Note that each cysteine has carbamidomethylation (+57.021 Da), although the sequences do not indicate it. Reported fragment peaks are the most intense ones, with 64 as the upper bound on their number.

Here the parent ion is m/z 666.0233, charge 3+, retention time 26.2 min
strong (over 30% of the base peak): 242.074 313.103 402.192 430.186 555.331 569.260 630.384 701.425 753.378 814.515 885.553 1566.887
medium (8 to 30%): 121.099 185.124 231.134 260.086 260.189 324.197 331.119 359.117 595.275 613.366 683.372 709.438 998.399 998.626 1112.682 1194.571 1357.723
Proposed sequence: DGSAVPIDENLAIAQELLK 99%
Modifications: none | Monoisotopic mass: 1995.0524 Da | Mass error: -2.2 ppm | Share of listed intensity explained: 61% | Bond coverage: 9 of 18 | Observed mass: 1995.048 Da | Residues the ladder does not order: D1-S3, P6-E9, Q15-K19
Marked peaks: y6 (701.425); y14 (1566.887); y7 (814.515); b3-H2O (242.074); b5 (430.186); y8 (885.553); y5 (630.384); internal PIDEN (569.260); b4 (331.119); y5-NH3 (613.366); b3 (260.086); y10 (1112.682); y9 (998.626)

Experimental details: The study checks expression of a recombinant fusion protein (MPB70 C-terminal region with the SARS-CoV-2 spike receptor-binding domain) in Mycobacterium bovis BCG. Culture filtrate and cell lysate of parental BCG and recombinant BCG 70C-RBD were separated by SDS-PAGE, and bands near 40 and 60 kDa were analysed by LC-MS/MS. Digestion of the proteins employed trypsin. What were the spectra measured on? TripleTOF 5600.